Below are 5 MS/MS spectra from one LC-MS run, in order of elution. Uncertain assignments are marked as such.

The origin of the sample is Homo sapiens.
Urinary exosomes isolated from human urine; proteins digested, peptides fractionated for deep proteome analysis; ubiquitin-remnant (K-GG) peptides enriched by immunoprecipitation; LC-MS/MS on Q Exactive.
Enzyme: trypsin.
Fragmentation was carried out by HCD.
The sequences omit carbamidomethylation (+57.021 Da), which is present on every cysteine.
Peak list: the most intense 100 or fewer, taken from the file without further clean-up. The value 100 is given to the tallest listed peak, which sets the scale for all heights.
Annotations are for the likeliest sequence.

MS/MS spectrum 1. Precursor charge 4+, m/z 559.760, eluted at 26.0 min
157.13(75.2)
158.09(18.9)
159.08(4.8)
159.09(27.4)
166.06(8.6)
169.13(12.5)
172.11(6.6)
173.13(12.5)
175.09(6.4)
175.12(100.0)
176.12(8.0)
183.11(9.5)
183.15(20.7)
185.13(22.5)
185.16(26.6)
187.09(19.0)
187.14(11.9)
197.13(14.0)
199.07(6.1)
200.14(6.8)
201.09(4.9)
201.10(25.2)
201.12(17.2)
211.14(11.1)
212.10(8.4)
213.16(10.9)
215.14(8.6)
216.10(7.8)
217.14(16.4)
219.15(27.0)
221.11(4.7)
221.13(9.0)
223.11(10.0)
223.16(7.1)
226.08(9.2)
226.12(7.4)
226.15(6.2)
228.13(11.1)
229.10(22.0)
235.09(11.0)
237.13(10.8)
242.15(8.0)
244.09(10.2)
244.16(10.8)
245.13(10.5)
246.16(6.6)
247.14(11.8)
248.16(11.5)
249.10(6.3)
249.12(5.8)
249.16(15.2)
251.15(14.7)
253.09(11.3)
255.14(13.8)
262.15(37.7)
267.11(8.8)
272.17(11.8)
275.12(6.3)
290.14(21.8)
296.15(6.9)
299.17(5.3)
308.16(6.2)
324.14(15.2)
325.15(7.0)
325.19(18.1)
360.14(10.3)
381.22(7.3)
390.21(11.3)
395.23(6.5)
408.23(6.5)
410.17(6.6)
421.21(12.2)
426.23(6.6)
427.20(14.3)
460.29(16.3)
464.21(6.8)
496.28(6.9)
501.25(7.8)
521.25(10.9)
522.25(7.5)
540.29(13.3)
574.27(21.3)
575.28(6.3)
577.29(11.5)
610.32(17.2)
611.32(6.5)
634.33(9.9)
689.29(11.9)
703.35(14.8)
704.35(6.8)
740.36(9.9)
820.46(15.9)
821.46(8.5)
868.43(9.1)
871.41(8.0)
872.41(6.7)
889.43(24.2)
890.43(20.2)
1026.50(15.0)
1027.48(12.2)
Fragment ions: 175.12 y1, 290.14 y2, 427.20 y3, 540.29 y4, 703.35 y5, 889.43 y6, 1026.50 y7, 197.13 b2, 158.09 y1-NH3, 410.17 y3-NH3, 871.41 y6-H2O, 169.13 a2, 360.14 int(PMM), 159.09 immonium W, 176.12 y1 13C, 704.35 y5 13C, 872.41 y6-H2O 13C, 890.43 y6 13C
Best match: VPMMLQDQEHHWYLHDR via the M+1 peak
Certainty: highly likely

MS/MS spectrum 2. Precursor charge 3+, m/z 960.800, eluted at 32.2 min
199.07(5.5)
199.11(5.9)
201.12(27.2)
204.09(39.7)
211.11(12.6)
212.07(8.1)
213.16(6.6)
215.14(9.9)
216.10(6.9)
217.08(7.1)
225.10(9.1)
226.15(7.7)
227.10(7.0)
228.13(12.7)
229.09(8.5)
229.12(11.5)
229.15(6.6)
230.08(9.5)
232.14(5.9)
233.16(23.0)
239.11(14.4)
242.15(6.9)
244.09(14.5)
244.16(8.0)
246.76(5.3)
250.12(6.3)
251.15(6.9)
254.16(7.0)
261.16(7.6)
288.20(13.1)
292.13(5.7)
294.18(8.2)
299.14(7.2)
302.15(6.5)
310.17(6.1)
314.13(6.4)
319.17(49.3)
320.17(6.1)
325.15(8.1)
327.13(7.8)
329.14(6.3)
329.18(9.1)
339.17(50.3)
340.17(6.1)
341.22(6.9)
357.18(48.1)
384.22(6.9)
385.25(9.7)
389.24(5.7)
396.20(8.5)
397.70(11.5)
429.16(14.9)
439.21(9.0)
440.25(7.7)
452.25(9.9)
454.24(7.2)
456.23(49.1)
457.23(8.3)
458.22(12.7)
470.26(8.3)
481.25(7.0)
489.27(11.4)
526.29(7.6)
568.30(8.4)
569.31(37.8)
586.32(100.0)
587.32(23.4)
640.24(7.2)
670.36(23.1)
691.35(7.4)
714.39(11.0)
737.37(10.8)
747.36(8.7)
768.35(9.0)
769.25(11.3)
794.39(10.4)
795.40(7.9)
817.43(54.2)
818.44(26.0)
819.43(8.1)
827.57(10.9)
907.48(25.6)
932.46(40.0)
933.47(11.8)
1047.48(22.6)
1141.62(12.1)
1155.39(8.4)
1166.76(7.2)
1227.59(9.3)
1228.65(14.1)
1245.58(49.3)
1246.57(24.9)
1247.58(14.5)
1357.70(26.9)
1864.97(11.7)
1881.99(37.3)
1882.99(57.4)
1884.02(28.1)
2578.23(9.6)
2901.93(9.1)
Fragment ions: 232.14 y2, 319.17 y3, 456.23 y4, 569.31 y5, 670.36 y6, 817.43 y7, 932.46 y8, 1047.48 y9, 1245.58 y11, 261.16 b2, 737.37 b6, 794.39 b7, 397.70 b7(2+), 907.48 b8, 454.24 b8(2+), 439.21 y4-NH3, 458.22 y8-NH3(2+), 233.16 a2, 314.13 int(DPT), 329.18 int(TLN), 341.22 int(GLLG), 429.16 int(N[+0.9840]DPT), 457.23 y4 13C, 795.40 b7 13C, 818.44 y7 13C, 819.43 y7 13C2, 933.47 y8 13C
Best match: FLTHTHGLLGTLNN[+0.9840]DPTDDFTLHSGR
Certainty: about even
Other contenders: FLTHTHGLLGTLN[+0.9840]NDPTDDFTLHSGR - about even; FLTHTHGLLGTLNNDPTDDFTLHSGR via the M+1 peak - less likely

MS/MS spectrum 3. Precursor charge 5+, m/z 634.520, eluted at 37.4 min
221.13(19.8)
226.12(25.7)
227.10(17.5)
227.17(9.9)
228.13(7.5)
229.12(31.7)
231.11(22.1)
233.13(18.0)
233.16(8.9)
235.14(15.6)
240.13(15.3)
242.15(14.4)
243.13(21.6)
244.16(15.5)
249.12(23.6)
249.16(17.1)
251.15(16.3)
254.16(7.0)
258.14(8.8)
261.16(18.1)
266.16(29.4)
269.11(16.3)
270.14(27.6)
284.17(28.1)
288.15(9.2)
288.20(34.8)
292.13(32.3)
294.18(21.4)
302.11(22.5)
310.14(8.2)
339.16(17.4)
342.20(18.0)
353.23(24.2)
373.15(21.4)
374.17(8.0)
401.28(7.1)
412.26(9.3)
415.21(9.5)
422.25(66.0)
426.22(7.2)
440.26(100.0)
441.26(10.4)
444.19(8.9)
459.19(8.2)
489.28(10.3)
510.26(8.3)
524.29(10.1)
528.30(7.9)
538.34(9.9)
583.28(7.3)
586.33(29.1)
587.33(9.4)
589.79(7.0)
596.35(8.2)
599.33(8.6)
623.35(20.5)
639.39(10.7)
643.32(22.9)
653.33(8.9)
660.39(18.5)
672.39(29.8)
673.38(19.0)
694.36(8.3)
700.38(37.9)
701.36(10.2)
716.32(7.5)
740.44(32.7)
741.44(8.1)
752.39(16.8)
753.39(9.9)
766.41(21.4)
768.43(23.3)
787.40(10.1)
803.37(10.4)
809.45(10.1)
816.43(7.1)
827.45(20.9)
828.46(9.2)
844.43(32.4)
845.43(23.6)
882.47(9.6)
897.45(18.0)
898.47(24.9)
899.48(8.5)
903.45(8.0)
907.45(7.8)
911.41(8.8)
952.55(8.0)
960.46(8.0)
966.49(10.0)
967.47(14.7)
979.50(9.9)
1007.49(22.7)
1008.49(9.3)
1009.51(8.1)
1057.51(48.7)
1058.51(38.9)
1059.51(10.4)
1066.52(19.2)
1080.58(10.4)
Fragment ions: 284.17 y2, 415.21 y3, 528.30 y4, 599.33 y5, 960.46 y8, 1057.51 y9, 254.16 b2, 353.23 b3, 440.26 b4, 700.38 b6, 787.40 b7, 844.43 b8, 1007.49 b9, 589.79 b11(2+), 266.16 y2-H2O, 422.25 b4-H2O, 412.26 a4, 816.43 a8, 979.50 a9, 270.14 int(TSV-H2O), 288.15 int(TSV), 459.19 int(PTEM), 441.26 b4 13C, 845.43 b8 13C, 1008.49 b9 13C, 1058.51 y9 13C, 1059.51 y9 13C2
Best match: RPVSPYSGYNGQLLTSVYQPTEMALMHK via the M+1 peak
Certainty: highly likely

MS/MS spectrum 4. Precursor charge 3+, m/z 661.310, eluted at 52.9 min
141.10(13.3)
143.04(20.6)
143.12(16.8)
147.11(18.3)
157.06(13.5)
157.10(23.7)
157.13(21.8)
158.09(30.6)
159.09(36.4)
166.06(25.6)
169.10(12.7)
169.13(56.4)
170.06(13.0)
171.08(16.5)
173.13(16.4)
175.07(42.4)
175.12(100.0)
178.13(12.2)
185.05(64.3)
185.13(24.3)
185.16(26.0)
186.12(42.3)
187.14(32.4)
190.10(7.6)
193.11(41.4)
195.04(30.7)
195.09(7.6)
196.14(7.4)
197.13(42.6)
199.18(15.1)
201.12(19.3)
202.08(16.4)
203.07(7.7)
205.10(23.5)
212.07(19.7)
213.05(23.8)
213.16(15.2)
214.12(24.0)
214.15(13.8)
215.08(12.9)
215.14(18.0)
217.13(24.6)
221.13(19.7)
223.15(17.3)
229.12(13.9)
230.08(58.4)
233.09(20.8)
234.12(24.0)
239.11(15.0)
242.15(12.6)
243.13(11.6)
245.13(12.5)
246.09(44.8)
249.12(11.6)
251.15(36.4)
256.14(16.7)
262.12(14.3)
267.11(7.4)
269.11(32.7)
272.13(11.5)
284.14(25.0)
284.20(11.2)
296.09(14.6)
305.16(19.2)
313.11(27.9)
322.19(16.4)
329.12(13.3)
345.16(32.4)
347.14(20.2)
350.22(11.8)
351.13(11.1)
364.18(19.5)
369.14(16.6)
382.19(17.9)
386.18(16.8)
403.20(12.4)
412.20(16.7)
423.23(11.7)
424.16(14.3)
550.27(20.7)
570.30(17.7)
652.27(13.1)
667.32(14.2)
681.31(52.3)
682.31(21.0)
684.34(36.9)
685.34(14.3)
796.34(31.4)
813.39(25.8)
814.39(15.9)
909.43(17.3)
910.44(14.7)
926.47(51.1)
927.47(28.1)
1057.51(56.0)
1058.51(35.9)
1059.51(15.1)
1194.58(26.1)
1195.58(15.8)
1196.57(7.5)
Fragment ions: 175.12 y1, 322.19 y2, 423.23 y3, 570.30 y4, 684.34 y5, 813.39 y6, 926.47 y7, 1057.51 y8, 1194.58 y9, 230.08 b2, 158.09 y1-NH3, 305.16 y2-NH3, 667.32 y5-NH3, 212.07 b2-H2O, 213.05 b2-NH3, 313.11 b3-H2O, 202.08 a2, 329.12 int(NTM-H2O), 345.16 int(MNV), 347.14 int(NTM), 350.22 int(VIH), 382.19 int(IHM), 685.34 y5 13C, 814.39 y6 13C, 927.47 y7 13C, 1058.51 y8 13C, 1059.51 y8 13C2, 1195.58 y9 13C
Best match: DNTMNVIHMLENFTFR
Certainty: almost certain

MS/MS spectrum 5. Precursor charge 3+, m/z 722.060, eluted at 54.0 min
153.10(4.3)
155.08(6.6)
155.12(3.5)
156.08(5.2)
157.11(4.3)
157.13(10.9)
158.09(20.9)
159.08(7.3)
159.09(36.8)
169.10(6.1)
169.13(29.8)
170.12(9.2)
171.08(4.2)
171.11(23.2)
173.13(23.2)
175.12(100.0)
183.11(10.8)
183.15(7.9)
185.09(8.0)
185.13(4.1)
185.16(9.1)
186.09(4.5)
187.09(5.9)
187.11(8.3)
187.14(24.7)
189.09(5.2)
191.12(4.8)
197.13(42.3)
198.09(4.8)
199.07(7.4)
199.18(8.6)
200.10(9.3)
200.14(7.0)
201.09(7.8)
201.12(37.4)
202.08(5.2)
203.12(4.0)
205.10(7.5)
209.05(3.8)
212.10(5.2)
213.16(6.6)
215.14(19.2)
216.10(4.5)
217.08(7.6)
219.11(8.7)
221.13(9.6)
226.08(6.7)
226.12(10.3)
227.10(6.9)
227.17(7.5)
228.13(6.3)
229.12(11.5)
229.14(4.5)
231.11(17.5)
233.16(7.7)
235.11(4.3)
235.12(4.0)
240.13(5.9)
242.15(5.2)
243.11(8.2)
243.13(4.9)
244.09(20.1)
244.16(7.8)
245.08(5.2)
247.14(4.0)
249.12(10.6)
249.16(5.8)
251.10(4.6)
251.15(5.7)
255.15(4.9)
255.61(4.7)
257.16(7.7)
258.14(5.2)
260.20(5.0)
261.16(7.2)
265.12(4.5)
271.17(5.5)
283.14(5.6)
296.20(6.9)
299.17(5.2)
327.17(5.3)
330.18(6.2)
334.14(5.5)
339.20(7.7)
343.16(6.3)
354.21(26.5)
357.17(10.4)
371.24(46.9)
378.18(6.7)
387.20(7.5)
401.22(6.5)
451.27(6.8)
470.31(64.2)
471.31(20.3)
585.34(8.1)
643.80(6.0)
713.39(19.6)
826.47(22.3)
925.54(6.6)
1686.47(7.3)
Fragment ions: 175.12 y1, 371.24 y3, 470.31 y4, 585.34 y5, 713.39 y6, 826.47 y7, 925.54 y8, 187.11 b2, 157.11 y1-H2O, 158.09 y1-NH3, 257.16 y2-NH3, 354.21 y3-NH3, 169.10 b2-H2O, 283.14 b3-H2O, 296.20 int(VPV), 343.16 int(QDV), 357.17 int(LQD), 471.31 y4 13C
Best match: VSNQTLSLFFTVLQDVPVR via the M+1 peak
Certainty: about even
Other contenders: VSNQ[+0.9840]TLSLFFTVLQDVPVR - less likely; VSN[+0.9840]QTLSLFFTVLQDVPVR - less likely